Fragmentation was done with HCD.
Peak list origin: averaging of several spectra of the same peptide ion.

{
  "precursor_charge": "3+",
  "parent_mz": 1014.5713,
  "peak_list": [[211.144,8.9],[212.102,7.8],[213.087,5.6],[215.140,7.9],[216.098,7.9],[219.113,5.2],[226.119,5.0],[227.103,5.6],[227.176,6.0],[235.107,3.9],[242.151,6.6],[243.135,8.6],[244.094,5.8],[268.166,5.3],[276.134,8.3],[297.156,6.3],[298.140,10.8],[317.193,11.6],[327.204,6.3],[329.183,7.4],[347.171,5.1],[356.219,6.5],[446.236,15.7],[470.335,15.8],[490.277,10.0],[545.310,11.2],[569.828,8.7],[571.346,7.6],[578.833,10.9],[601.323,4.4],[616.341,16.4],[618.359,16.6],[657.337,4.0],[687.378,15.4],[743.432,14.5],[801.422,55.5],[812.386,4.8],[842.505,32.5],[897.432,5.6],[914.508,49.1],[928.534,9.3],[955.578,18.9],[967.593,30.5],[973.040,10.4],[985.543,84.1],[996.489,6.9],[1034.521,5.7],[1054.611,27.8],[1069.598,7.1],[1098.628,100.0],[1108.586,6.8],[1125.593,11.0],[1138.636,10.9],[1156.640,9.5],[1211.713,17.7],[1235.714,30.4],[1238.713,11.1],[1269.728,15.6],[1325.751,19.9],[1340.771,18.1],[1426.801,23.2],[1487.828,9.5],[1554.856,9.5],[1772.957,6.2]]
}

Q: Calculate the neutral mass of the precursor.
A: The m/z less the proton mass (1.00728), all multiplied by 3, is 3040.692 Da.

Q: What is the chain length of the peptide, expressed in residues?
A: Residues: 29.

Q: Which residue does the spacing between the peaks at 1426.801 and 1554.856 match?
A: gap=128.055; residue=glutamine (Q); residue mass=128.059

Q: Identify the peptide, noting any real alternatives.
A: KISEITAVINSIAFQTNILALNAAVEAAR - 99%

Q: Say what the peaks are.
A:
y3 317.193
y4 446.236
y5 545.310
y6 616.341
y7 687.378
y8 801.422
y9 914.508
y10 985.543
y11 1098.628
y12 1211.713
y13 1325.751
y14 1426.801
y15 1554.856
y17 1772.957
b5 571.346
b7 743.432
b8 842.505
b9 955.578
b11 2+ 578.833
b12 1269.728
b13 1340.771
b14 1487.828
b11-H2O 1138.636
b11-H2O 2+ 569.828
internal IT 215.140
internal TN 216.098
internal AF 219.113
internal IL 227.176
internal AAV 242.151
internal EI 243.135
internal FQ 276.134
internal VIN 327.204
internal TNI 329.183
internal AFQ 347.171